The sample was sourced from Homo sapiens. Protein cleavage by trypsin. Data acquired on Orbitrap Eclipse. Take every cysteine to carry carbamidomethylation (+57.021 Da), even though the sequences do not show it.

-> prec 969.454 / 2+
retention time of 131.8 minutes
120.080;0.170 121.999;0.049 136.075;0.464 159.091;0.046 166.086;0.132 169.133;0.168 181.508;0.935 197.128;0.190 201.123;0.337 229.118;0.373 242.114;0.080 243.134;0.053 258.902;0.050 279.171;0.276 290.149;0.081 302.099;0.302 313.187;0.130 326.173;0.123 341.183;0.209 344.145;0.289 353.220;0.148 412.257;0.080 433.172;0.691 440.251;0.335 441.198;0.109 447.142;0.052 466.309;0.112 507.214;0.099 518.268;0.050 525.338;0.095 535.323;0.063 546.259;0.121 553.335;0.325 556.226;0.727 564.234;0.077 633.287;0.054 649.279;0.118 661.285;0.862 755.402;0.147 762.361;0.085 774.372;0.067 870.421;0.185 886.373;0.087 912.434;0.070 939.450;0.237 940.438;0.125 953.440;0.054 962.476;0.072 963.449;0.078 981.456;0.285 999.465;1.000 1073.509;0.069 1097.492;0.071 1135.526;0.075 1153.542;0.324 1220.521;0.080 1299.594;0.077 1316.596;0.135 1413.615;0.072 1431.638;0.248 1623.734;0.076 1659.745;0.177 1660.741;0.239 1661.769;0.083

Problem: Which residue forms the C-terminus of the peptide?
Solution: The residue is phenylalanine (F).

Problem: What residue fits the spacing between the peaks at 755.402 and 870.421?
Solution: Observed difference: 115.019. Matching residue: aspartate (D). Residue mass: 115.027.

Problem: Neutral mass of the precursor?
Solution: Neutral mass = 2 × (m/z − 1.00728) = 1936.893 Da.

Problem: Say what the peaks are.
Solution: 120.080 -> immonium F, 136.075 -> immonium Y, 166.086 -> y1, 242.114 -> b3, 279.171 -> y2, 313.187 -> a4, 341.183 -> b4, 344.145 -> internal-DLD, 353.220 -> internal-PGVV, 412.257 -> a5, 433.172 -> internal-PGYD, 440.251 -> b5, 525.338 -> a6, 535.323 -> b6-H2O, 546.259 -> internal-PGYDL, 553.335 -> b6, 661.285 -> internal-PGYDLD, 755.402 -> b8, 870.421 -> b9, 939.450 -> y8, 981.456 -> b10-H2O, 999.465 -> b10, 1135.526 -> b12-H2O, 1153.542 -> b12, 1316.596 -> b13, 1413.615 -> b14-H2O, 1431.638 -> b14, 1659.745 -> b16, 1660.741 -> b16 13C

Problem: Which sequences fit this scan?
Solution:
1. SPGVVISDDEPGYDLDLF (confidence 0.99)

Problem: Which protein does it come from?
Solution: Hypoxanthine-guanine phosphoribosyltransferase (HPRT1, P00492), residues 5 to 22.

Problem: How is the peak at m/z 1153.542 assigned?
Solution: m/z: 1153.542 | Ion: b12 | Description: the first 12 residues (SPGVVISDDEPG), charge 1+